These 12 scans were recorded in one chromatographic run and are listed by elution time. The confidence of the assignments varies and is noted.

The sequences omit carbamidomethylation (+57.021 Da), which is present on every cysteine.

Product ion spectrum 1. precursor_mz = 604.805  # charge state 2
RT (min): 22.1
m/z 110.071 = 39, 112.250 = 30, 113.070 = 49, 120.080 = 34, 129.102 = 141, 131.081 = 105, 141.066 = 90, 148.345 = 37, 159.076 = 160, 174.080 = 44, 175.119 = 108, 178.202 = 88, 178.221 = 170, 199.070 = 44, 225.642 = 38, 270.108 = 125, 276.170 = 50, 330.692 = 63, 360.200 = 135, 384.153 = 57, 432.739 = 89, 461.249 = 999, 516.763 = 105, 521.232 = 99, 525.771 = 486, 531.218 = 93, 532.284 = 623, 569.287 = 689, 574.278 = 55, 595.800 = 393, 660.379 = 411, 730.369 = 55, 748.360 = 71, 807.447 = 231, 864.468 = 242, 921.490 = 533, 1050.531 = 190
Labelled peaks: {"175.119": "y1+ +R", "921.490": "y8+", "461.249": "y8++", "1050.531": "y9+ +E", "525.771": "y9++", "569.287": "y10++ +S", "159.076": "b2+ +AS", "516.763": "y9-H2O++", "141.066": "b2-H2O+", "270.108": "b3-H2O+", "131.081": "a2+", "595.800": "precursor-H2O++", "110.071": "imm(H)"}
Leading candidate: ASEPNHVELGR, 75%

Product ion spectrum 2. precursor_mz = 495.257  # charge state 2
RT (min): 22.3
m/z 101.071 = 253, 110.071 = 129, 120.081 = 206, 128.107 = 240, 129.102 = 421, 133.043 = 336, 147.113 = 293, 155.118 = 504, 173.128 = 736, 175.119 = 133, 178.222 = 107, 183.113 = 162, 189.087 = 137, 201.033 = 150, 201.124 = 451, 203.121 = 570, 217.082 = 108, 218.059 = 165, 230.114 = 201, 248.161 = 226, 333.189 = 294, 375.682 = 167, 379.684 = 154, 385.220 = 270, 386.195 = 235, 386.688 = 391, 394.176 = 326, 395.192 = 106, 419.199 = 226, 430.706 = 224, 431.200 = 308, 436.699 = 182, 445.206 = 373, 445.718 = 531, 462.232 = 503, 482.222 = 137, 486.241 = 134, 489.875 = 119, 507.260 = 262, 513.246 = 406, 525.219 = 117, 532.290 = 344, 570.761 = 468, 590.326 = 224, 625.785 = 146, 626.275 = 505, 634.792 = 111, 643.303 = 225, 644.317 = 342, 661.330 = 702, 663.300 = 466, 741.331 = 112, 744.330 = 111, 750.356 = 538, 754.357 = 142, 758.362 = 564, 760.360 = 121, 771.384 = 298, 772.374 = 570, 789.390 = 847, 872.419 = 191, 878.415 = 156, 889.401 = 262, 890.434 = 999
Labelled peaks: {"147.113": "y1+ +K", "248.161": "y2+ +T", "385.220": "y3+ +H", "532.290": "y4+ +F", "661.330": "y5+ +E", "789.390": "y6+ +Q", "890.434": "y7+ +T", "445.718": "y7++", "201.124": "b2+ +VT", "129.102": "y1-H2O+", "771.384": "y6-H2O+", "386.195": "y6-H2O++", "386.688": "y6-NH3++", "872.419": "y7-H2O+", "183.113": "b2-H2O+", "173.128": "a2+", "230.114": "int(TQ)", "101.071": "imm(Q)", "110.071": "imm(H)", "120.081": "imm(F)"}
Leading candidate: VTQEFHTK, 99%
Order not shown by the fragments: none
Probably co-isolated: VMNHICSK [z=2] - y3+ 394.176, b4+ 482.222, y4+ 507.260, y5+ 644.317, y6+ 758.362, y7+ 889.401

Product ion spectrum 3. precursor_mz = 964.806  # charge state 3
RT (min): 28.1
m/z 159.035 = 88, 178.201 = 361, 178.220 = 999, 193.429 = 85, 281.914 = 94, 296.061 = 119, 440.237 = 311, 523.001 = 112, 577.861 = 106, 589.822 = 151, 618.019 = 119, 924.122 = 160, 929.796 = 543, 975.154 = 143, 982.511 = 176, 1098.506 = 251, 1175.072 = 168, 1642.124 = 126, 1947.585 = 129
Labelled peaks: no ion series assigned
Leading candidate: unidentified

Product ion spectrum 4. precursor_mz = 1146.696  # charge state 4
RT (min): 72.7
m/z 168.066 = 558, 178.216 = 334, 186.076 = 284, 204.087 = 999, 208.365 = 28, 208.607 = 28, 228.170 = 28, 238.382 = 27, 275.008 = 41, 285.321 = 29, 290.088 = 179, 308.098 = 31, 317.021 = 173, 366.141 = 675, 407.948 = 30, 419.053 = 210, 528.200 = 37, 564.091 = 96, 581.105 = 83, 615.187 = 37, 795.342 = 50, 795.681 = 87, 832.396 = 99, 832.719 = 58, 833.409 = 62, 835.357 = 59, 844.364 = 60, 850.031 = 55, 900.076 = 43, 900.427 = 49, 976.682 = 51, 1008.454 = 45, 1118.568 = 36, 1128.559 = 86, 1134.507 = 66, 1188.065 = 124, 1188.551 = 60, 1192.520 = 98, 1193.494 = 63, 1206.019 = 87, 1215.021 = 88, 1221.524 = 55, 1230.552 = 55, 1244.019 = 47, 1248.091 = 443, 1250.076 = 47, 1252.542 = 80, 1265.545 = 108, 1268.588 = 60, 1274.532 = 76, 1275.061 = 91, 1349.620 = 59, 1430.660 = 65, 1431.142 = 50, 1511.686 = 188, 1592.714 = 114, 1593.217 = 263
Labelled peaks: no ion series assigned
Leading candidate: unassigned

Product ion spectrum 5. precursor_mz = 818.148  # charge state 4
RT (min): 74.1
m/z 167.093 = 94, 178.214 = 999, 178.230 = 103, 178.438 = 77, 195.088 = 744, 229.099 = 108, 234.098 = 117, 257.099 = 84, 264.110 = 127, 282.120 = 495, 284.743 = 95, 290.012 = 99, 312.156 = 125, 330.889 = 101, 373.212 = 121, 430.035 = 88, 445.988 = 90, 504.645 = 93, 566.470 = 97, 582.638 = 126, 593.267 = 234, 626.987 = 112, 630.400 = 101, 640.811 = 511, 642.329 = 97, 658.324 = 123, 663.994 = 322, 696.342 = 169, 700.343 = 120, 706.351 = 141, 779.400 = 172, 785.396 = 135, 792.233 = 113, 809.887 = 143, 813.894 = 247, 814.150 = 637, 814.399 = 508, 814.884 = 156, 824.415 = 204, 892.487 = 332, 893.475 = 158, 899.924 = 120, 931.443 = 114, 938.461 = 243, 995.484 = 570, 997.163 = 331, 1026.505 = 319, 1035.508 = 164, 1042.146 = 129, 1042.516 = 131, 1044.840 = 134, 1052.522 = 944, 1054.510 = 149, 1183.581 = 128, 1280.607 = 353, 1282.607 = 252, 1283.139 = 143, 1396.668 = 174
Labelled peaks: no ion series assigned
Leading candidate: unassigned

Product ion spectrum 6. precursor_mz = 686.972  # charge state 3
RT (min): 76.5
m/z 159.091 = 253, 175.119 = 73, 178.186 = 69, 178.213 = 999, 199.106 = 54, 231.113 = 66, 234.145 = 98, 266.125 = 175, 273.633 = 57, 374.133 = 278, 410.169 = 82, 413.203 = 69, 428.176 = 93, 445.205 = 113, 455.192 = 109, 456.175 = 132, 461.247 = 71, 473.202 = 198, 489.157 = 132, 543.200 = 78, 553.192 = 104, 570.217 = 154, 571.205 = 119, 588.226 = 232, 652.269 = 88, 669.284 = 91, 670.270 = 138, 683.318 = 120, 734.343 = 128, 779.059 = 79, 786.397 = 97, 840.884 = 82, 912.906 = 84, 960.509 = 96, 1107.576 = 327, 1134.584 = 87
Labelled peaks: no ion series assigned
Leading candidate: unassigned

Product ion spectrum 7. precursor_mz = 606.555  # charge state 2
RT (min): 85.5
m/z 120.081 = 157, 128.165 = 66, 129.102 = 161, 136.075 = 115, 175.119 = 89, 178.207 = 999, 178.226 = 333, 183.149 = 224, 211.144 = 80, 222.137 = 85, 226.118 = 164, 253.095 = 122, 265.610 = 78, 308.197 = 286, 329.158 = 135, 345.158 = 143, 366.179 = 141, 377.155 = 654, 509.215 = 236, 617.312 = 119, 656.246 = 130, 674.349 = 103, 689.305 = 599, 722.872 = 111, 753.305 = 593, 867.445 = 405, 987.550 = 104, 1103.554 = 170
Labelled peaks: no ion series assigned
Leading candidate: none found

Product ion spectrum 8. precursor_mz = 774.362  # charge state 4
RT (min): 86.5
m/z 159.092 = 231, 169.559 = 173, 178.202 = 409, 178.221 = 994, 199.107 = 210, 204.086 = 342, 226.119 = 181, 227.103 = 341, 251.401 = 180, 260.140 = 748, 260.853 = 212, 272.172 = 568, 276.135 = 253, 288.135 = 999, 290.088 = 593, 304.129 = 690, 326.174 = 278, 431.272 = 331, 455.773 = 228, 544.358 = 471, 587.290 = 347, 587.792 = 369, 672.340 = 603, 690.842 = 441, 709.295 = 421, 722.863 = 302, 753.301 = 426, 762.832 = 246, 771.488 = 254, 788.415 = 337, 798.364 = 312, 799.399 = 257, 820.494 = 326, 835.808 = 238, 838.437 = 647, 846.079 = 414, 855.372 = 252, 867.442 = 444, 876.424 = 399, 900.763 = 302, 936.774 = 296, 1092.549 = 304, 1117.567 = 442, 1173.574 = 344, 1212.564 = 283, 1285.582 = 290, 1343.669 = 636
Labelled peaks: no ion series assigned
Leading candidate: not identified

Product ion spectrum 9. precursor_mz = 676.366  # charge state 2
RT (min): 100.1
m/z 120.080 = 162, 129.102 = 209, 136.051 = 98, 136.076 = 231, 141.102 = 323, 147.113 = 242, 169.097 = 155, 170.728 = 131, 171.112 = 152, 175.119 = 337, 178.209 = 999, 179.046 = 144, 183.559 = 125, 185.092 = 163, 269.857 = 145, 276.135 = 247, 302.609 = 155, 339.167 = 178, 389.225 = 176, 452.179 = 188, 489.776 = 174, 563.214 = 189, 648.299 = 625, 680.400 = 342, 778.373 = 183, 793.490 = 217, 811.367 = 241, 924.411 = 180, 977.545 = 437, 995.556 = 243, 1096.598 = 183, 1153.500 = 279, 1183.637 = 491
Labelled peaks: no ion series assigned
Leading candidate: not identified

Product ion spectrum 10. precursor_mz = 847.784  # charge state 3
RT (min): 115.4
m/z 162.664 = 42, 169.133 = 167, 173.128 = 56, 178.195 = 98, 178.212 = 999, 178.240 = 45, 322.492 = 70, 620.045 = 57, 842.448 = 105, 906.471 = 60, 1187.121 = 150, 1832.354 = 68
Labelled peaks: no ion series assigned
Leading candidate: unidentified

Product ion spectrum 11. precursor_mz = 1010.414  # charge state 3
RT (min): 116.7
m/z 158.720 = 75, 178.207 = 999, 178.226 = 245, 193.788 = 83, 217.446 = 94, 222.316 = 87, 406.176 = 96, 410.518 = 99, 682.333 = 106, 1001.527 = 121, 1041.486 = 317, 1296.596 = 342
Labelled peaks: {"682.333": "y5+", "1041.486": "y8+ +PFD", "1296.596": "y11+ +PGT"}
Leading candidate: NPDGDSHGPWCYTMDPGTPFDYCALR, 60%

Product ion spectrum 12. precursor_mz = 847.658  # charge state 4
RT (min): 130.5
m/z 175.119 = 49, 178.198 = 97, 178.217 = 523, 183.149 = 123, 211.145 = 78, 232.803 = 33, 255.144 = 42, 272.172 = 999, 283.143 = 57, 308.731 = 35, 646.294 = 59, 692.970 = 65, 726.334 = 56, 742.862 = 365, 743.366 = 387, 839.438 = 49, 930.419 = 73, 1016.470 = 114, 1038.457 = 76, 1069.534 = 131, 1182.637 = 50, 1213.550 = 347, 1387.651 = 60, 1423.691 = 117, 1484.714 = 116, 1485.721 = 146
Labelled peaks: no ion series assigned
Leading candidate: unknown

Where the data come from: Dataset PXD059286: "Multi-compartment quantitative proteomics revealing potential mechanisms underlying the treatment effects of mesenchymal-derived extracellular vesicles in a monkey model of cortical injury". Material from Macaca mulatta was analysed. The sample: material: depleted plasma; health: cortical injury of primary motor cortex; time: 14 days after injury (before second infusion). The digest was prepared with trypsin. MS instrument: Orbitrap Fusion Lumos | fragmentation: HCD.